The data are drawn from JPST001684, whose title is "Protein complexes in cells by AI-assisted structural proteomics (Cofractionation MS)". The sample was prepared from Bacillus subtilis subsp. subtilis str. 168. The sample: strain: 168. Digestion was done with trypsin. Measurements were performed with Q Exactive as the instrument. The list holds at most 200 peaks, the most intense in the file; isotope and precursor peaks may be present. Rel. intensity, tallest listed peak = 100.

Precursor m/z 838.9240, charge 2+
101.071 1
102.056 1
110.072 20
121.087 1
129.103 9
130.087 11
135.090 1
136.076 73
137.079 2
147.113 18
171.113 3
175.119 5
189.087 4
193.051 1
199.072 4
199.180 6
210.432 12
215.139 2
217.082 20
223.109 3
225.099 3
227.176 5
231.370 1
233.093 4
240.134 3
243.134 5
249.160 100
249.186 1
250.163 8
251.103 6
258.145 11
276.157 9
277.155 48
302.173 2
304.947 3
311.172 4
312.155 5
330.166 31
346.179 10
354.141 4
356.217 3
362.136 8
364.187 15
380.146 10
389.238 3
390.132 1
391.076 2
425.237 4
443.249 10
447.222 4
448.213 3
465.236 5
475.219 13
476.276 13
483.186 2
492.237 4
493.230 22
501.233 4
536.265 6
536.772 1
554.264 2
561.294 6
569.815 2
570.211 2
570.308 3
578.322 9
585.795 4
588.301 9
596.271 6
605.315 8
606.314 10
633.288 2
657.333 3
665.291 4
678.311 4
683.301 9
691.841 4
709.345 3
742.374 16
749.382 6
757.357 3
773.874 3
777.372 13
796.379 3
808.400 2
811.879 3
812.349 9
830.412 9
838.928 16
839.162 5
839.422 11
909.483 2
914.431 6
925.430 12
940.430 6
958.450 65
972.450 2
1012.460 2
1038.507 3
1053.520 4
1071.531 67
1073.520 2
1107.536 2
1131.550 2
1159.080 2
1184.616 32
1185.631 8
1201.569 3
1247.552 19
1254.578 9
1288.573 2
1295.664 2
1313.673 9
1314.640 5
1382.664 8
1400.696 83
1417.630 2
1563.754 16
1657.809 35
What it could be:
1. LYSELIESHESLEK (prob. 99%)
Mods: none | Molecular formula: C74H117N17O27 | Calculated monoisotopic mass: 1675.8305 Da | Matched intensity: 75% | Bonds covered: 12 of 13 | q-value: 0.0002 | Protein: Uncharacterized protein YgxA (ygxA, Q04385) | Location: 189-202 | Order not fixed by the main ion series: E7-S8
Fragment matches: E immonium (102.056) | H immonium (110.072) | y1-H2O+ (129.103) | y1-NH3+ (130.087) | Y immonium (136.076) | Y immonium M+1 (137.079) | y1+ (147.113) | SE-CO internal (189.087) | SE-H2O internal (199.072) | LI-CO internal (199.180) | EL-CO internal (215.139) | SE internal (217.082) | YS-CO internal (223.109) | SH internal (225.099) | LI internal (227.176) | YS-H2O internal (233.093) | EL internal (243.134) | a2+ (249.160) | a2+ M+1 (250.163) | YS internal (251.103) | y2-H2O+ (258.145) | y2+ (276.157) | b2+ (277.155) | SEL-H2O internal (312.155) | SEL internal (330.166) | b3-H2O+ (346.179) | ESH internal (354.141) | ELI internal (356.217) | YSE-H2O internal (362.136) | b3+ (364.187) | YSE internal (380.146) | y3+ (389.238) | SELI internal (443.249) | a4+ (465.236) | b4-H2O+ (475.219) | y4+ (476.276) | ESHE internal (483.186) | b4+ (493.230) | y9++ (536.265) | a5+ (578.322) | b5-H2O+ (588.301) | y5+ (605.315) | b5+ (606.314) | y11++ (657.333) | y12-H2O++ (691.841) | y6+ (742.374) | y13-NH3++ (773.874) | p-NH3++ (830.412) | p++ (838.928) | y8-H2O+ (940.430) | y8+ (958.450) | y9-H2O+ (1053.520) | y9+ (1071.531) | y10+ (1184.616) | b10+ (1201.569) | y12+ (1400.696) | y13+ (1563.754)